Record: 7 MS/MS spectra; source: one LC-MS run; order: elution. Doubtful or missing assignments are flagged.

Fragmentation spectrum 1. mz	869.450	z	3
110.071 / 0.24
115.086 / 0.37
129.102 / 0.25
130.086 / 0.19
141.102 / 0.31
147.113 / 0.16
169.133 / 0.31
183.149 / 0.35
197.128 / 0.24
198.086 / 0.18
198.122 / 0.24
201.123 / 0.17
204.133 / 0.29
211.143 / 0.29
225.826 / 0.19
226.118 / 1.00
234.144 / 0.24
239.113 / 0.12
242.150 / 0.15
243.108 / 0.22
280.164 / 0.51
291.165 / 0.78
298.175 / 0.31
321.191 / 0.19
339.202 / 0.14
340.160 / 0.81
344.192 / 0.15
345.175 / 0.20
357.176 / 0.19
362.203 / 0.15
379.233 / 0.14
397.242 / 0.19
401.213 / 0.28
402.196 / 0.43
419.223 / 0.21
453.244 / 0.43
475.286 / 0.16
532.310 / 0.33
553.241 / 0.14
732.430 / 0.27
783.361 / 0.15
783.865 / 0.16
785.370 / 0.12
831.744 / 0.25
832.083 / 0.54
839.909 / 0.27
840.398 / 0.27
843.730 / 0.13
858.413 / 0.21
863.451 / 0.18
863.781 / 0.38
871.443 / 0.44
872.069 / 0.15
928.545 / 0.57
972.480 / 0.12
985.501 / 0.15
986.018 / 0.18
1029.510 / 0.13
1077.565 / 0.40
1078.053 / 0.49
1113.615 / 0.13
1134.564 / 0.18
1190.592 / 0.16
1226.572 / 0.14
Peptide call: unidentified
Observed mass: 2605.328 Da

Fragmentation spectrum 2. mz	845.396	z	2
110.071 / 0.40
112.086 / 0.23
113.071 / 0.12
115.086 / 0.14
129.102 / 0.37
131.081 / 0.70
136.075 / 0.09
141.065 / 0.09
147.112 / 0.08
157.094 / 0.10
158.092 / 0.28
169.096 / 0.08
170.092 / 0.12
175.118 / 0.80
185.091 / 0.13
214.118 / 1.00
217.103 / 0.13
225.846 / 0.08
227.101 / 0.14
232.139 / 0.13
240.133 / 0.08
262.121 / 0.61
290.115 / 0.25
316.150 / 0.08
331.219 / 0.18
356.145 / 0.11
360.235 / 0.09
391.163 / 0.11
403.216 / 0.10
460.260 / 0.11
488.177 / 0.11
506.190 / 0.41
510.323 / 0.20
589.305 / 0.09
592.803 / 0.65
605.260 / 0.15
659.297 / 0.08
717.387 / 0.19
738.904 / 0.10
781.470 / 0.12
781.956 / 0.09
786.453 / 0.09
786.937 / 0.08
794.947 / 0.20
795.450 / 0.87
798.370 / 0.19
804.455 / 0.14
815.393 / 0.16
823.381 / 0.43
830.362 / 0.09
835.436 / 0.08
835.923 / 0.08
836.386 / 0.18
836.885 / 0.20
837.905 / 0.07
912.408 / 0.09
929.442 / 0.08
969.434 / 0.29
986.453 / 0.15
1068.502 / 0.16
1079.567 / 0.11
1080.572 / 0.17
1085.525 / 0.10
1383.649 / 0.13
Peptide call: (+57.02)-TMTDVVGNPEEERR
Estimated confidence: likely
Close rivals: TM(+57.02)TDVVGNPEEERR - long shot
Positional isomers that this scan does not fully resolve.
Observed mass: 1688.777 Da
Fragment annotation (best match):
175.118	y1
331.219	y2
460.260	y3
589.305	y4
815.393	y6
929.442	y7
986.453	y8
1085.525	y9
592.803	y10^2
290.115	b2
391.163	b3
506.190	b4
605.260	b5
158.092	y1-NH3
798.370	y6-NH3
912.408	y7-NH3
969.434	y8-NH3
1068.502	y9-NH3
1383.649	y12-NH3
488.177	b4-H2O
131.081	a1
262.121	a2
836.386	precursor-H2O^2
836.885	precursor-NH3^2
227.101	int. PE
316.150	int. TDV
356.145	int. PEE
112.086	imm. R-NH3

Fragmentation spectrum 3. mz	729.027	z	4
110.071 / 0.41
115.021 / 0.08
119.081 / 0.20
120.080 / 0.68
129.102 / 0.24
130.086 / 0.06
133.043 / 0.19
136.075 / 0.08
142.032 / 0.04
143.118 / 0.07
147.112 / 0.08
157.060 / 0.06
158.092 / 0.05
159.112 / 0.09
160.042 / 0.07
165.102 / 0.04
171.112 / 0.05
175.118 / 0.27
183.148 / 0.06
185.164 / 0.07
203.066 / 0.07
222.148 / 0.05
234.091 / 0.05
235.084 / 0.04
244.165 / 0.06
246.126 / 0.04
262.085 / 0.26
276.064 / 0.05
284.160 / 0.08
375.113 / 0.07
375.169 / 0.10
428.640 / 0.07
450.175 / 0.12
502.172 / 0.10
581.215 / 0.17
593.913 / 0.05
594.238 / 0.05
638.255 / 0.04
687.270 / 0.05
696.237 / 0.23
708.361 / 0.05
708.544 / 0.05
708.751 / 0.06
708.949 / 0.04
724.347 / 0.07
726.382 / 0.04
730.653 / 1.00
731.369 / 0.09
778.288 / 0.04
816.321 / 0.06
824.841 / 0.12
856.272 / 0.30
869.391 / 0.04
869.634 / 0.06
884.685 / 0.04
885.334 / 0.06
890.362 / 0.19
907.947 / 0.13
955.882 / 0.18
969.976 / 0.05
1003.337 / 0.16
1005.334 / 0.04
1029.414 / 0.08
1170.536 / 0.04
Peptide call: TC(+57.02)IIC(+57.02)GQPHH(+57.02)EEEMMFC(+57.02)DMC(+57.02)DR
Estimated confidence: long shot
Close rivals: TC(+57.02)IIC(+57.02)GQPH(+57.02)HEEEMMFC(+57.02)DMC(+57.02)DR - long shot
Positional isomers that this scan does not fully resolve.
Observed mass: 2912.079 Da
Fragment annotation (best match):
175.118	y1
450.175	y3
581.215	y4
696.237	y5
856.272	y6
428.640	y6^2
1003.337	y7
502.172	y7^2
884.685	y20^3
262.085	b2
375.169	b3
824.841	b13^2
890.362	b14^2
593.913	b14^3
955.882	b15^2
1029.414	b16^2
158.092	y1-NH3
816.321	b13-NH3^2
234.091	a2
276.064	int. C(+57.02)D
110.071	imm. H
120.080	imm. F
133.043	imm. C(cam)

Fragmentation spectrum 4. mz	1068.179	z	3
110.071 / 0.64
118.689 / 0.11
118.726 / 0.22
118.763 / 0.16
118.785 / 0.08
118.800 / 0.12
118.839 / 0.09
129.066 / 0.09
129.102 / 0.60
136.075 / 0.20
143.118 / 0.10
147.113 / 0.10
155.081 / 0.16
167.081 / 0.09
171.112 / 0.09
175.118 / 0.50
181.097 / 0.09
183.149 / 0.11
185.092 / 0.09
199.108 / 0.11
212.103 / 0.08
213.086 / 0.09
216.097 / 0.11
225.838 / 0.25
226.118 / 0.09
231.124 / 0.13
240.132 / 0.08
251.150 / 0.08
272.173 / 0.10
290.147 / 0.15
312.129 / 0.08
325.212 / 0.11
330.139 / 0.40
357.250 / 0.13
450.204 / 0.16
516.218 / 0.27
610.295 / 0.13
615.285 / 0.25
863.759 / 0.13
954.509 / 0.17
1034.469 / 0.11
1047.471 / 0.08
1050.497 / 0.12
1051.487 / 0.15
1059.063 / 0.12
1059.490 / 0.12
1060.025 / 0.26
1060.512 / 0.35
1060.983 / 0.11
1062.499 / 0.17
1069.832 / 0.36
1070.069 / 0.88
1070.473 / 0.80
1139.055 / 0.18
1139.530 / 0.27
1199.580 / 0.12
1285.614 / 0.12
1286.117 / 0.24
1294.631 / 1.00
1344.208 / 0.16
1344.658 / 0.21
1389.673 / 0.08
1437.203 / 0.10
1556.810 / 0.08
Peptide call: NSQWVPTLPNSSHHLDAVPC(+57.02)STTINRN(+0.98)R
Estimated confidence: very likely
Close rivals: nothing close
Observed mass: 3201.515 Da
Residues whose order the peaks leave open: N1-Q3, P6-D16, A17-V18, P19-R26
Fragment annotation:
175.118	y1
290.147	y2
610.295	y10^2
1389.673	y12
1294.631	y23^2
1437.203	y25^2
330.139	b3
516.218	b4
615.285	b5
1285.614	y23-H2O^2
1286.117	y23-NH3^2
312.129	b3-H2O
1062.499	precursor-NH3^3
110.071	imm. H

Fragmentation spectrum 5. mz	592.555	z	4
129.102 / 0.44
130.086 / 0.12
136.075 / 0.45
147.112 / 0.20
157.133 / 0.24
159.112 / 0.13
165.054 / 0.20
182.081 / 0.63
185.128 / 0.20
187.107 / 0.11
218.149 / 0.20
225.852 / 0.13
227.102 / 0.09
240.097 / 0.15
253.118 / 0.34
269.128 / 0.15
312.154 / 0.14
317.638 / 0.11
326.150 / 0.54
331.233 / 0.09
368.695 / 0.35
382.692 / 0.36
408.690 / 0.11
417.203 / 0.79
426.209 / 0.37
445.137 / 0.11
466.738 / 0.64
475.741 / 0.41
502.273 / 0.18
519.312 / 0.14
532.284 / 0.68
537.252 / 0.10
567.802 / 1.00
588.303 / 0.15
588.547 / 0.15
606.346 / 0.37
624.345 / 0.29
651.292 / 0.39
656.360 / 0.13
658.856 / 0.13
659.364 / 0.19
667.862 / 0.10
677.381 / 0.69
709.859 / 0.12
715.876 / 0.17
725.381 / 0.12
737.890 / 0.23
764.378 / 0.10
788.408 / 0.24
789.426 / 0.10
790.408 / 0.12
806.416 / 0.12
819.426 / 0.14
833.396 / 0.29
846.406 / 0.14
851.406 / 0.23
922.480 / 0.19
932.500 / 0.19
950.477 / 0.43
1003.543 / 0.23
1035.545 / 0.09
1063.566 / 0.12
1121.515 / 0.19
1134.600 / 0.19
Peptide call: none found
Observed mass: 2366.191 Da

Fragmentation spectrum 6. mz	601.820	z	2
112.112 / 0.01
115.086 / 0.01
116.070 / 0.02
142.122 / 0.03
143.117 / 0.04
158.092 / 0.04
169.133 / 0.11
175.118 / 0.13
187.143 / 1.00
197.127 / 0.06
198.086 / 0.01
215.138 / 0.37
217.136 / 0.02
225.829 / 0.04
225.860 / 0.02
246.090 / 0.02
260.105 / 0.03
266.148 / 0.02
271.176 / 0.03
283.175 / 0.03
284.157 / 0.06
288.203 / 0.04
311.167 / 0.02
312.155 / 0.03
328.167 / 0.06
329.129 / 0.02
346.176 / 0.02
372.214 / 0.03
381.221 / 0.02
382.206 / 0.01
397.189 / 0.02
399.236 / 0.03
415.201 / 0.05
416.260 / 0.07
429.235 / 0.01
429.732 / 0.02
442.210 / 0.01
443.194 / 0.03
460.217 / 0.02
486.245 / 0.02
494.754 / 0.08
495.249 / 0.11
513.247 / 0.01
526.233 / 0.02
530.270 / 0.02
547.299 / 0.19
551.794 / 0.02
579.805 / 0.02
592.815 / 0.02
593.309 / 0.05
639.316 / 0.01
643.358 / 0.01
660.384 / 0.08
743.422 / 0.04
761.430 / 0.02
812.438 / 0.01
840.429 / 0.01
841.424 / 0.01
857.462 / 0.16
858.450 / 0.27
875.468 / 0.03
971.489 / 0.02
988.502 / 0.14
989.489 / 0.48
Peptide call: TLMNT(-18.01)IMQLR
Estimated confidence: very likely
Close rivals: nothing close
Observed mass: 1201.625 Da
Residues whose order the peaks leave open: T1-L2
Fragment annotation:
175.118	y1
288.203	y2
416.260	y3
547.299	y4
660.384	y5
743.422	y6
372.214	y6^2
857.462	y7
429.235	y7^2
988.502	y8
494.754	y8^2
215.138	b2
346.176	b3
460.217	b4
158.092	y1-NH3
271.176	y2-NH3
399.236	y3-NH3
530.270	y4-NH3
643.358	y5-NH3
840.429	y7-NH3
486.245	y8-NH3^2
197.127	b2-H2O
328.167	b3-H2O
442.210	b4-H2O
443.194	b4-NH3
526.233	b5-NH3
639.316	b6-NH3
187.143	a2
592.815	precursor-H2O^2
593.309	precursor-NH3^2
198.086	int. NT(-18.01)
246.090	int. MN
260.105	int. MQ
311.167	int. NT(-18.01)I
329.129	int. MNT(-18.01)

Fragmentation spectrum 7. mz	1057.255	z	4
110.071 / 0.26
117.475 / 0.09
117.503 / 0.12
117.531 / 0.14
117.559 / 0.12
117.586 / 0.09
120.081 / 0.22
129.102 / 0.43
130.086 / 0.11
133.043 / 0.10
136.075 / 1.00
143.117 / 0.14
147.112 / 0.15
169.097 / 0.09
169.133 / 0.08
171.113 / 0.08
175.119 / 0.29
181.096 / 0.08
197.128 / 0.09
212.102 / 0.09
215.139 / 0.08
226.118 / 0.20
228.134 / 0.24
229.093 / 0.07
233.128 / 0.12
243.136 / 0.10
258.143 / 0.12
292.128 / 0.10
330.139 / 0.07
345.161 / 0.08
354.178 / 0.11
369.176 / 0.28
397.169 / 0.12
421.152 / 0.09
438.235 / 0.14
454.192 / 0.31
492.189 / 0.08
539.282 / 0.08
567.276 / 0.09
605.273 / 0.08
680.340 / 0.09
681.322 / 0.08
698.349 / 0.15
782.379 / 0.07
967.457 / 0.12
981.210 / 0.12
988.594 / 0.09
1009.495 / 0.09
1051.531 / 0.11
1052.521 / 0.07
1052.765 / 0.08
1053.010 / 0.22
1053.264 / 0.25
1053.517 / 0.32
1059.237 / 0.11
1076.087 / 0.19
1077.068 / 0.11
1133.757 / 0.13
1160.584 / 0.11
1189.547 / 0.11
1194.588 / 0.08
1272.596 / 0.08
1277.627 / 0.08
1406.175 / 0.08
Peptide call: QN(+0.98)GIGINPYC(+57.02)ALIEEAYGLDKIEFLQSHENQEIYQK
Estimated confidence: toss-up
Close rivals: nothing close
Observed mass: 4224.991 Da
Fragment annotation:
147.112	y1
438.235	y3
1406.175	y23^2
698.349	b7
1189.547	b11
129.102	y1-H2O
130.086	y1-NH3
258.143	y2-NH3
397.169	b4-NH3
454.192	b5-NH3
567.276	b6-NH3
680.340	b7-H2O
681.322	b7-NH3
1052.765	precursor-H2O^4
1053.010	precursor-NH3^4
228.134	int. GIG
292.128	int. AYG
345.161	int. C(+57.02)AL
421.152	int. PYC(+57.02)
492.189	int. PYC(+57.02)A
605.273	int. PYC(+57.02)AL
110.071	imm. H
120.081	imm. F
133.043	imm. C(cam)
136.075	imm. Y
1053.264	precursor-NH3^4 13C
1053.517	precursor-NH3^4 13C2

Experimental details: Sample from Homo sapiens. Structural study of the recombinant 13-subunit human PBAF chromatin remodeling complex bound to an in vitro acetylated nucleosome in the ADP-BeF3 state. Cross-linking mass spectrometry of the PBAF-nucleosome complex supported cryo-EM model building; the three runs are repeat injections of one cross-linked sample. Recorded for this sample: strain: Expi293F; material: purified recombinant PBAF complex bound to acetylated nucleosome; treatment: DSS cross-linking with ADP-BeF3. The peptides come from proteins digested with trypsin. The fragmentation method was HCD, and the measurements were made on Q Exactive.